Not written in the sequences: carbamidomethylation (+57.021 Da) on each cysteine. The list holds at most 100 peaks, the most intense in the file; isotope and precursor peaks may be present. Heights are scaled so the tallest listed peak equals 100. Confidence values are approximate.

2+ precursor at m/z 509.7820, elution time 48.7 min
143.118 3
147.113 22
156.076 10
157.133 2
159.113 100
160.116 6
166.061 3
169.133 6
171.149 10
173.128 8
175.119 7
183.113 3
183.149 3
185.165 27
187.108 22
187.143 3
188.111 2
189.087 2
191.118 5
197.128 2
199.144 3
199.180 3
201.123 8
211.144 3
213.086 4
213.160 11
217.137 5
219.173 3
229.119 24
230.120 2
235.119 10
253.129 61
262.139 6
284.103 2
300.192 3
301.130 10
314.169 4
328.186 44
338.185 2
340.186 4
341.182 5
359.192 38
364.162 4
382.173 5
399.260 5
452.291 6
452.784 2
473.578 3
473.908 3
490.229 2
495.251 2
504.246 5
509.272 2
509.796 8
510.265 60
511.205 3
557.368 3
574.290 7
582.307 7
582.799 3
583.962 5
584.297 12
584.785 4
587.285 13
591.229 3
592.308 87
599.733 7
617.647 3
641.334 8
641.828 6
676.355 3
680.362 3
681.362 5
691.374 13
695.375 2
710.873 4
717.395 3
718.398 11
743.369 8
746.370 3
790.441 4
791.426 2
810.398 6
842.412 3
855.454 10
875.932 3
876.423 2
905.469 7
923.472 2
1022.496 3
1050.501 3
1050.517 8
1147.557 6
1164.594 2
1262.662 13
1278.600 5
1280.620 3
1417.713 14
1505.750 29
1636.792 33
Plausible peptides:
  IDVVPIEPH (confidence 99%)
Mods: none
Monoisotopic mass: 1017.5495 Da
Mass error: -0.0 ppm
Intensity explained: 30%
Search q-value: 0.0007
Source protein: Interleukin-1 receptor antagonist protein (IL1RN, P18510)
Residues: 71-79
Taxon: Homo sapiens
Precursor neutral mass: 1017.549 Da
Explained peaks: y1 = 156.076, a2 = 201.123, b2 = 229.119, b2 isotope = 230.120, y2-H2O = 235.119, y2 = 253.129, a3 = 300.192, DVV internal = 314.169, b3 = 328.186, PIE internal = 340.186, y3-H2O = 364.162, y3 = 382.173, y4 = 495.251, y5-H2O = 574.290, y5 = 592.308, y6 = 691.374, y7 = 790.441, y8 = 905.469

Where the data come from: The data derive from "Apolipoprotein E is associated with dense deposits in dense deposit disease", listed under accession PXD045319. Organism(s): Homo sapiens. Recorded for this sample: material: laser-microdissected glomeruli (FFPE kidney biopsy); clinical group: dense deposit disease. Proteins were digested with trypsin.